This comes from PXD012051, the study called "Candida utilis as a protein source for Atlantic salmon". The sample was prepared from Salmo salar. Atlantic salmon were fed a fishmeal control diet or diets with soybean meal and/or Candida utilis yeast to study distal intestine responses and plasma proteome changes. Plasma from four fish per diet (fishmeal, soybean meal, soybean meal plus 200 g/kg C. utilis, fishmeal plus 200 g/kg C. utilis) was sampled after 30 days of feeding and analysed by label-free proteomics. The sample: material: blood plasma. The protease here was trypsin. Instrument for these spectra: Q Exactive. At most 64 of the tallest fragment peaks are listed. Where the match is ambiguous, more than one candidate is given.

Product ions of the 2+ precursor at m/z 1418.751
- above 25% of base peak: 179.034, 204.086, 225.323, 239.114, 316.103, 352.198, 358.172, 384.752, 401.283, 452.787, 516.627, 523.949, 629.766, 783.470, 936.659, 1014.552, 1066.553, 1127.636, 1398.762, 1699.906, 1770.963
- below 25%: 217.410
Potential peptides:
1. THISVTGEQLASTIEAAISGSPLGDLLR	very likely
Formula: C122H206N34O43
Intensity explained: 60%
Cleavages seen: 9 of 27
Measured neutral mass: 2835.487 Da
Matched peaks: b_2+ at 239.114, b_3+ at 352.198, y_3+ at 401.283, y_7+ at 783.470, y_10+ at 1014.552, b_10+ at 1066.553, y_11+ at 1127.636, y_14+ at 1398.762, y_17+ at 1699.906, y_18+ at 1770.963